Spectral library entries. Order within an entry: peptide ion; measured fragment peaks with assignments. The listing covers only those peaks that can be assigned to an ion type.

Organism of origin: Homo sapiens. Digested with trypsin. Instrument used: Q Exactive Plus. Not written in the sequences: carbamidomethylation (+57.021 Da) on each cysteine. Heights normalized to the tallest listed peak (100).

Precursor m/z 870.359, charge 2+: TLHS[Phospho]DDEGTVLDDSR
175.1185 14 y1
187.1435 5 a2
251.1482 2 LH internal
262.1502 59 y2
334.1866 5 b3-H2O
352.1960 15 b3
377.1774 17 y3
420.0882 3 HS[Phospho]D internal
421.2167 3 b4-H3PO4
492.2033 9 y4
605.2861 13 y5
714.3020 100 y13-H3PO4²⁺
763.2877 32 y13²⁺
821.3685 31 precursor-H3PO4²⁺
862.4263 19 y8
991.4622 18 y9
1106.4871 12 y10
1290.5369 33 y12-H3PO4
Confidence in the match: confident

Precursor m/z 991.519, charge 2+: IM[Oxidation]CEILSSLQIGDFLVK
120.0806 100 imm F
133.0434 13 imm C(cam)
147.1125 43 y1
197.1287 20 b2-CH4SO
261.1260 54 b2
403.1611 58 CEI internal
437.1169 18 M[Oxidation]CE internal
506.3319 22 y4
550.1975 80 b4
635.2890 18 a5
663.2824 23 b5
678.3755 30 y6
791.4626 25 y7
1206.6670 83 y11
1319.7441 58 y12
Confidence in the match: confident

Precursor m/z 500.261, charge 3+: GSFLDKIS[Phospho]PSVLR
120.0808 100 imm F
127.0503 1 b2-H2O
145.0605 9 b2
175.1186 13 y1
233.1643 19 FL-CO internal
244.1286 12 DK internal
261.1591 4 FL internal
274.1179 13 b3-H2O
286.1817 4 y5²⁺
288.2024 6 y2
320.6916 6 y6-H3PO4²⁺
357.2118 7 LDK internal
377.2328 2 y7-H3PO4²⁺
387.2697 9 y3
441.2816 29 y8-H3PO4²⁺
474.3028 12 y4
490.2719 10 y8²⁺
547.7823 19 y9²⁺
555.3370 30 y10-H3PO4²⁺
571.3547 49 y5
604.3242 11 y10²⁺
628.8705 15 y11-H3PO4²⁺
640.3768 26 y6-H3PO4
738.3523 8 y6
753.4601 56 y7-H3PO4
881.5579 5 y8-H3PO4
996.5829 9 y9-H3PO4
Confidence in the match: confident